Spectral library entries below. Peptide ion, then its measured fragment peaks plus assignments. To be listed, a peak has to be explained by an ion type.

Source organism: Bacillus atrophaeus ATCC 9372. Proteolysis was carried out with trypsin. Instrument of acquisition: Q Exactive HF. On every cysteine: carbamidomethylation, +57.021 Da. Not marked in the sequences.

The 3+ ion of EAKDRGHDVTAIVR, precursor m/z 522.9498
110.071;66 <immonium H>
173.092;118 <a2>
175.118;240 <y1>
257.160;55 <y2-NH3>
387.271;91 <y3>
388.692;265 <b7-H2O++>
397.696;67 <b7++>
446.207;589 <b8-H2O++>
455.209;90 <b8++>
458.306;237 <y4>
466.212;54 <internal DRGH>
479.935;94 <y13+++>
495.740;246 <b9-H2O++>
516.946;999 <prec-H2O+++>
546.260;82 <b10-H2O++>
559.356;744 <y5>
562.318;125 <y10++>
581.781;73 <b11-H2O++>
590.781;45 <b11++>
619.832;145 <y11++>
638.321;66 <b12-H2O++>
658.426;318 <y6>
683.880;182 <y12++>
773.448;271 <y7>
891.406;54 <b8-H2O>
ID confidence: 99%

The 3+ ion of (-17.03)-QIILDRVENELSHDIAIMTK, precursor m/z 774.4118
230.150;131 <y2-H2O>
248.160;406 <y2>
300.156;83 <internal DIA>
338.208;121 <b3>
379.200;279 <y3>
464.751;275 <y8++>
492.284;78 <y4>
508.266;196 <y9++>
563.322;126 <y5>
564.806;76 <y10++>
597.312;82 <b10++>
597.815;90 <b10++ isotope>
676.409;164 <y6>
756.893;91 <b13-H2O++>
768.406;223 <prec-H2O+++>
791.433;329 <y7>
823.412;728 <b14++>
879.951;362 <b15++>
906.962;68 <b16-NH3++>
915.473;999 <b16++>
928.487;211 <y8>
950.530;189 <b8>
972.016;410 <b17++>
1015.523;351 <y9>
1037.539;118 <b18++>
1064.568;201 <b9>
1165.616;69 <a10>
1193.614;550 <b10>
1306.708;249 <b11>
1393.726;321 <b12>
ID confidence: 99%

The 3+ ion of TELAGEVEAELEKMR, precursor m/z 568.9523
157.133;223 <internal LA-CO>
175.119;308 <y1>
185.128;118 <internal LA>
187.071;226 <internal GE>
201.123;160 <internal EV-CO>
203.102;869 <a2>
229.118;147 <internal EV>
231.097;999 <b2>
242.148;96 <internal LAG>
258.108;269 <internal AGE>
286.140;122 <internal GEV>
344.179;204 <b3>
434.253;163 <y3>
503.256;127 <y8++>
552.787;213 <y9++>
563.299;137 <y4>
645.819;358 <y11++>
676.375;258 <y5>
681.340;523 <y12++>
682.334;108 <b7-H2O>
737.877;285 <y13++>
805.417;224 <y6>
876.460;510 <y7>
1005.500;737 <y8>
1104.560;241 <y9>
1290.622;109 <y11>
ID confidence: 99%